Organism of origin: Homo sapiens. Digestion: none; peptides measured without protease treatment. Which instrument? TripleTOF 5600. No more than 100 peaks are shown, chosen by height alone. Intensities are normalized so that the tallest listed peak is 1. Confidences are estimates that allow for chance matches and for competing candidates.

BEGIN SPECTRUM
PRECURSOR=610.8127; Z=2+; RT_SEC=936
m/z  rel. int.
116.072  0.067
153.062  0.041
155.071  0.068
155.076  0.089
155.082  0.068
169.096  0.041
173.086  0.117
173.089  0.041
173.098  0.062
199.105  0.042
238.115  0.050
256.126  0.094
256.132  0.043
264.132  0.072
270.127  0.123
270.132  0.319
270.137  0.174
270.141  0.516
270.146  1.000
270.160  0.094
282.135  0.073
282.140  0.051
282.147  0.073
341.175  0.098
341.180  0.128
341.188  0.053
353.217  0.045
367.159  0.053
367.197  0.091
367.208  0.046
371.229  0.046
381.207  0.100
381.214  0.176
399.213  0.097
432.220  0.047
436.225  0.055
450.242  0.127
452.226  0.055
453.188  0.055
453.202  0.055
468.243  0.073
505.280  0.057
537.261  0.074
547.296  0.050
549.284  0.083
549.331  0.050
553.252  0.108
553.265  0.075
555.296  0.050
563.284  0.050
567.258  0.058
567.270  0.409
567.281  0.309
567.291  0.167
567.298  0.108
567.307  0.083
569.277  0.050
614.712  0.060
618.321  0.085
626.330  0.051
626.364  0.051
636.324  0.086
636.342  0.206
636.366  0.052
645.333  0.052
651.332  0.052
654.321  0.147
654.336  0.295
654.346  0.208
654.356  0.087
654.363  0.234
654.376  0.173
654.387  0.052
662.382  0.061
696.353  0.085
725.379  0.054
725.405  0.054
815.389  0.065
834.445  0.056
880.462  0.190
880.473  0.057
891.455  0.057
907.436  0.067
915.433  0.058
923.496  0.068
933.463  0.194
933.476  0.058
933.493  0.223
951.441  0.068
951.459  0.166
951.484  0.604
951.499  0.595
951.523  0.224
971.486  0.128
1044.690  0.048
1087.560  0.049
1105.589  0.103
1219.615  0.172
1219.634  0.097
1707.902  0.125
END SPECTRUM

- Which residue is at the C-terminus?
  P (proline).

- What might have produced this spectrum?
  SPAPTTVPEAPGP (very high)

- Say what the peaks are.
  116.07 -> y1 | 155.08 -> y2-H2O | 173.09 -> y2 | 238.12 -> b3-H2O | 256.13 -> b3 | 270.15 -> y3 | 341.18 -> y4 | 367.20 -> int PAPT | 436.23 -> b5-H2O | 452.23 -> y5-H2O | 468.24 -> int PAPTT | 537.26 -> b6-H2O | 549.28 -> y6-H2O | 555.30 -> b6 | 567.28 -> y6 | 626.36 -> a7 | 636.34 -> b7-H2O | 654.35 -> b7 | 880.46 -> b9 | 923.50 -> a10 | 933.46 -> b10-H2O | 951.48 -> b10 | 1087.56 -> b12-H2O | 1105.59 -> b12

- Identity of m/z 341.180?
  The signal at m/z 341.180 corresponds to y4, namely the last 4 residues (APGP), charge 1+.

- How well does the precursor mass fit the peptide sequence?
  Expected m/z 610.8115; deviation +1.9 ppm.